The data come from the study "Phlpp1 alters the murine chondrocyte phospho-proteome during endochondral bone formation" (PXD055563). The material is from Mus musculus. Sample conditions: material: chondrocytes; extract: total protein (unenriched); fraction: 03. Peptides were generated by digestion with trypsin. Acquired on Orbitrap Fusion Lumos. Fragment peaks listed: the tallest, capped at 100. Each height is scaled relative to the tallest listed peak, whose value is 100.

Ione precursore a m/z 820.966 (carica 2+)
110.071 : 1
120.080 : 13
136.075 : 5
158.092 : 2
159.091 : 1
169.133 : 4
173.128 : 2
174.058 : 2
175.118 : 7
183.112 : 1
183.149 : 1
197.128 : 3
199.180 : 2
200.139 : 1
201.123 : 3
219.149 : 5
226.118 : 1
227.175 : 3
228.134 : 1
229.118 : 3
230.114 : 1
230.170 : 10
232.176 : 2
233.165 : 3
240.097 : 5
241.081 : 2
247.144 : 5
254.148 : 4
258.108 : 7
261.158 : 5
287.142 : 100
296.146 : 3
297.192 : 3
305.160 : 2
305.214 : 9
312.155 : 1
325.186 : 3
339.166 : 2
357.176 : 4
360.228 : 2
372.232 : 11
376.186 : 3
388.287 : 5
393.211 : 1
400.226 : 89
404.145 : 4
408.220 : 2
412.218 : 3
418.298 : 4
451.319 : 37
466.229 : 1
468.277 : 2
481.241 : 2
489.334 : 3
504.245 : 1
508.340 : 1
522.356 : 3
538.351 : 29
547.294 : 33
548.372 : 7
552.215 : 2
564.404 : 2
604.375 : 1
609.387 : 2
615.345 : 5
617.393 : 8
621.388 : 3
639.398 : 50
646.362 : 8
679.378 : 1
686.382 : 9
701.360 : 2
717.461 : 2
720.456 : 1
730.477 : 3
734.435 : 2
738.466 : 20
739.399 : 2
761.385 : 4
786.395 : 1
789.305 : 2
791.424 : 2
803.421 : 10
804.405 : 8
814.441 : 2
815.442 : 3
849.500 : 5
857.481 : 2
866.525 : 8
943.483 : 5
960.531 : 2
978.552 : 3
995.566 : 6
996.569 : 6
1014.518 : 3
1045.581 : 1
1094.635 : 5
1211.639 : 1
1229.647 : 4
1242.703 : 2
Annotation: [(451.319, "y1 +K[TMTpro]"), (538.351, "y2 +S"), (639.398, "y3 +T"), (738.466, "y4 +V"), (866.525, "y5 +Q"), (995.566, "y6 +E"), (1094.635, "y7 +V"), (734.435, "y10++ +LLF"), (174.058, "b1 +[Acetyl]-M"), (287.142, "b2 +L"), (400.226, "b3 +L"), (547.294, "b4 +F"), (646.362, "b5 +V"), (621.388, "y3-H2O"), (720.456, "y4-H2O"), (849.500, "y5-NH3"), (372.232, "a3"), (173.128, "VT-CO internal"), (183.112, "VT-H2O internal"), (199.180, "LL-CO internal"), (200.139, "QV-CO internal"), (201.123, "VT internal"), (219.149, "FV-CO internal"), (227.175, "LL internal"), (228.134, "QV internal"), (229.118, "VE internal"), (230.114, "EQ-CO internal"), (233.165, "LF-CO internal"), (240.097, "EQ-H2O internal"), (247.144, "FV internal"), (258.108, "EQ internal"), (261.158, "LF internal"), (339.166, "VEQ-H2O internal"), (357.176, "VEQ internal"), (360.228, "LFV internal"), (376.186, "FVE internal"), (504.245, "FVEQ internal"), (120.080, "F immonium"), (305.214, "tag ion"), (996.569, "y6 iso1")]
Putative IDs:
1. [Acetyl]-MLLFVEQVTSK[TMTpro] (confidence 99%)
Modifications: acetylation on the N-terminus and a TMTpro tag on K11
Monoisotopic mass: 1639.9180 Da
Backbone bonds with an ion: 10 of 10
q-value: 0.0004